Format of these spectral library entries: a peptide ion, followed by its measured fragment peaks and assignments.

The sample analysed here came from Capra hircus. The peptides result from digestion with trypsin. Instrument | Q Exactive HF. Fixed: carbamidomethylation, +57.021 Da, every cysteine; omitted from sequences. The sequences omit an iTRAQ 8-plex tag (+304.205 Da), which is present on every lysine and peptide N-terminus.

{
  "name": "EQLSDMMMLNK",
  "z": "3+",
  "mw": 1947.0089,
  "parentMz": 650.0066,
  "peaks": [[101.0715, 9, "immonium Q"], [102.0554, 6, "immonium E"], [104.0528, 87, "immonium M"], [110.0712, 19], [129.1022, 4], [133.0428, 4], [136.0761, 6], [139.0873, 4], [141.0932, 10], [141.1043, 5], [142.0328, 2], [143.1082, 5], [145.1005, 14], [147.1092, 15], [149.1167, 6], [153.1079, 8], [159.1046, 7], [163.1111, 6], [165.1184, 4], [172.1158, 3], [175.1185, 4], [183.1132, 4], [187.0901, 3], [191.1076, 2], [201.1817, 27], [203.1834, 17], [205.1906, 8], [217.1370, 10], [219.1928, 22], [221.1942, 16], [223.2014, 8], [227.4183, 6], [235.0949, 4], [238.6480, 2], [259.0950, 3], [263.0889, 4, "int. MM"], [281.6596, 6], [304.2173, 2], [305.2084, 16], [312.1486, 2], [323.2189, 5], [328.1435, 4], [330.1489, 8], [338.2016, 4], [376.2410, 3], [388.2844, 3], [404.2759, 10], [418.2942, 4], [430.2236, 4], [434.2520, 30, "b(1)"], [439.2303, 3], [440.2744, 3], [450.3189, 3], [451.3159, 33, "y(1)"], [461.3016, 5], [465.2448, 4], [503.3464, 5], [548.3316, 8, "y(2)-NH3"], [561.3030, 3], [562.3105, 40, "b(2)"], [563.3212, 5], [565.3588, 33, "y(2)"], [574.3256, 4], [576.3246, 5], [675.3969, 14, "b(3)"], [678.4422, 14, "y(3)"], [717.3984, 3], [744.4140, 3, "b(4)-H2O"], [762.4346, 5, "b(4)"], [809.4835, 6, "y(4)"], [875.4293, 3], [876.4530, 5], [877.4530, 100, "b(5)"], [980.4993, 8, "a(6)"], [1008.4943, 40, "b(6)"], [1111.5389, 5, "a(7)"], [1139.5350, 17, "b(7)"]]
}
Conf.: 0.99